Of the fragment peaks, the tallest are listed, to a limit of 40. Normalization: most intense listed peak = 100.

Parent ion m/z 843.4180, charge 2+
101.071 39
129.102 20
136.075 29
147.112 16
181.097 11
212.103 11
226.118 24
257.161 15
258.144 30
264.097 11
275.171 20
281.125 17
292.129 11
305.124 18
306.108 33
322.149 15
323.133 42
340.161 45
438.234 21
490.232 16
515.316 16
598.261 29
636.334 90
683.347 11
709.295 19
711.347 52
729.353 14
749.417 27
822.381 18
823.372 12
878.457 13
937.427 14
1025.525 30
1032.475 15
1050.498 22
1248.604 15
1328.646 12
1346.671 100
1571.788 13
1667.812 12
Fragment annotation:
- y11, 1346.671
- y5, 636.334
- int(PSHFEL), 711.347
- b3, 340.161
- b3-NH3, 323.133
- immonium Q, 101.071
- y2-NH3, 258.144
- y8, 1025.525
- immonium Y, 136.075
- int(PSHFE), 598.261
- y6, 749.417
- int(PQ), 226.118
- b9, 1050.498
- y3, 438.234
- y1-H2O, 129.102
- y2, 275.171
- int(PTYQ), 490.232
- y1, 147.112
- b3-H2O, 322.149
- y2-H2O, 257.161
- b11, 1248.604
- y12-NH3++, 729.353
- y7, 878.457
- y13, 1571.788
- b2, 212.103
- int(YQ), 292.129
Best hit: NPQPSHFELPTYQK
Estimated probability: 99%
Molecular formula: C77H112N20O23
Precursor mass error: +0.3 ppm

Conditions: Protease for the digest: trypsin. The instrument used was Orbitrap Fusion Lumos.